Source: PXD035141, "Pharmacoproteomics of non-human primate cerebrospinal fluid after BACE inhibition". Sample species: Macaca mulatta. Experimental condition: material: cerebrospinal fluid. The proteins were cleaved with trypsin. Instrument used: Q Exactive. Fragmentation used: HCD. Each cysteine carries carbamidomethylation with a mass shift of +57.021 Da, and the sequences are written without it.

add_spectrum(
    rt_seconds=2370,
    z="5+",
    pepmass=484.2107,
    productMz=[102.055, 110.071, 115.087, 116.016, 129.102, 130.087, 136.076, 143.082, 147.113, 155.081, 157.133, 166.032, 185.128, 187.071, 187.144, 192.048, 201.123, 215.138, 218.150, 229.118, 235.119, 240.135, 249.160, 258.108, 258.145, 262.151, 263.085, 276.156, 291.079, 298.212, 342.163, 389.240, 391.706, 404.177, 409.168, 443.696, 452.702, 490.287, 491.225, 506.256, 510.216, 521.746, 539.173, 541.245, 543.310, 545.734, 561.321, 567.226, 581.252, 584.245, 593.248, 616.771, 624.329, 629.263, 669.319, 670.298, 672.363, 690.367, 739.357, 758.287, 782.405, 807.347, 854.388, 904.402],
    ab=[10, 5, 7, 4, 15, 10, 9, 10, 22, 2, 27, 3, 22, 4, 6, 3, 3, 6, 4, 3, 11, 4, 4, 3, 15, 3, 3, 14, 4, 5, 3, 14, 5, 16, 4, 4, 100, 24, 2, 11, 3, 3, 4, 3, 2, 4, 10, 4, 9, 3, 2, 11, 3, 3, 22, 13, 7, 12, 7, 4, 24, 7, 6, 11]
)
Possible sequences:
#1 YETTLEKCCAAADPHECYAK (prob. 0.99)
Calculated monoisotopic mass: 2416.0134 Da; Mass error: +1.5 ppm; Cleavages seen: 9 of 19; From protein: Albumin (ALB, P02768); Location: 377-396; Taxon: Homo sapiens; Precursor neutral mass: 2416.017 Da; Cleavage: one end was not made by the enzyme
Ions assigned: 452.702 y7++ | 147.113 y1 | 404.177 y6++ | 129.102 y1-H2O | 904.402 y7 | 616.771 y11++ | 130.087 y1-NH3 | 102.055 immonium E | 581.252 y10++ | 136.076 immonium Y | 807.347 y6 | 110.071 immonium H | 545.734 y9++ | 218.150 y2 | 758.287 internal PHECYA | 443.696 y7-H2O++ | 201.123 y2-NH3 | 584.245 b9-H2O++ | 541.245 y4 | 510.216 y8++ | 258.108 internal AAD | 593.248 b9++